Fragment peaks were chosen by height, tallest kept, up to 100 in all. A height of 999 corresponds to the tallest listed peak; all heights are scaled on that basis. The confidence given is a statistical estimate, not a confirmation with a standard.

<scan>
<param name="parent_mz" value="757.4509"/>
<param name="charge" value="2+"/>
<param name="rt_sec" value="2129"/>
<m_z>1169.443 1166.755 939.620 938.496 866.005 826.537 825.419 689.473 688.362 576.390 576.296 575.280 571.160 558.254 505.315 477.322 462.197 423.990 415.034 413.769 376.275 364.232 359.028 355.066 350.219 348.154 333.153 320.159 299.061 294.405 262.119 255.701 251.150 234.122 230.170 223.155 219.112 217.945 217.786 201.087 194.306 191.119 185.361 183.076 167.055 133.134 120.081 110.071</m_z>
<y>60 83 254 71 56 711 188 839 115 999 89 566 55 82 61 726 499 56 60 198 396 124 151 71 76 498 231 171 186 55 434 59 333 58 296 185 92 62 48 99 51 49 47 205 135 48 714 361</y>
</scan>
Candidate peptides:
  (ac)-SAFNLLHLVTK(tmt), 99%
Modifications: acetylation on the N-terminus and a TMT 6/10/11-plex tag on K11 | Molecular formula: C68[13C]4H117N16[15N]O18 | Theoretical neutral mass: 1512.8867 Da | Error: +0.4 ppm | Intensity explained: 88% | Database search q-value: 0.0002 | Neutral mass: 1512.887 Da
Peak annotations: H immonium = 110.071, F immonium = 120.081, b(2)-H2O = 183.076, int. AF-CO = 191.119, b(2) = 201.087, int. AF = 219.112, int. LH-CO = 223.155, intact tag = 230.170, int. FN-CO = 234.122, int. LH = 251.150, int. FN = 262.119, a(3) = 320.159, int. AFN = 333.153, b(3) = 348.154, int. HLV = 350.219, int. LLH = 364.232, y(1) = 376.275, y(5)++ = 413.769, b(4) = 462.197, y(2) = 477.322, b(5)-NH3 = 558.254, b(5) = 575.280, y(3) = 576.390, b(6) = 688.362, y(4) = 689.473, b(7) = 825.419, y(5) = 826.537, b(8) = 938.496, y(6) = 939.620, y(8) = 1166.755

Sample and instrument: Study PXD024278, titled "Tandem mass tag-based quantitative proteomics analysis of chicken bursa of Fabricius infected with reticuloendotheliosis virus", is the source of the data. Sample species: Gallus gallus. Conditions of this sample: strain: specific-pathogen-free chicken; material: bursa of Fabricius; fraction: 5. The digest was prepared with trypsin. Fragmentation: HCD; instrument: Q Exactive Plus.